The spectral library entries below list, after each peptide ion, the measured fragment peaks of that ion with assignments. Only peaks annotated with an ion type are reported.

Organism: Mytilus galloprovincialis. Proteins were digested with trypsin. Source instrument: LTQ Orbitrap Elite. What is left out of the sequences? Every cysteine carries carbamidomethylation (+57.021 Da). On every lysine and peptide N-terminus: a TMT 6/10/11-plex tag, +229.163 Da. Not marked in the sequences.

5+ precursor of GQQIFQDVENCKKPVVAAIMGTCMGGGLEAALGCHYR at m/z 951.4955
104.053 230 imm M
110.072 124 imm H
133.044 327 imm C(cam)
136.076 67 imm Y
175.119 152 y1+
189.070 78 int. MG
230.172 366 whole tag
287.193 72 b1+
338.183 134 y2+
355.119 85 int. GCH
415.253 68 b2+
458.217 161 y3-NH3+
475.243 114 y3+
543.311 360 b3+
635.272 128 y4+
656.396 351 b4+
675.270 188 y5-NH3+
692.298 783 y5+
788.353 75 y6-NH3+
803.463 117 b5+
805.384 566 y6+
876.418 859 y7+
947.457 999 y8+
1046.550 254 b7+
1058.485 84 y9-H2O+
1076.501 768 y9+
1230.186 68 b15++
1246.594 219 y11+
1303.629 174 y12+
1350.765 168 b18++
1360.650 440 y13+
1491.677 233 y14+
2558.440 387 b16+
2682.488 147 b18-H2O+
3001.657 346 b21+
Certainty: secure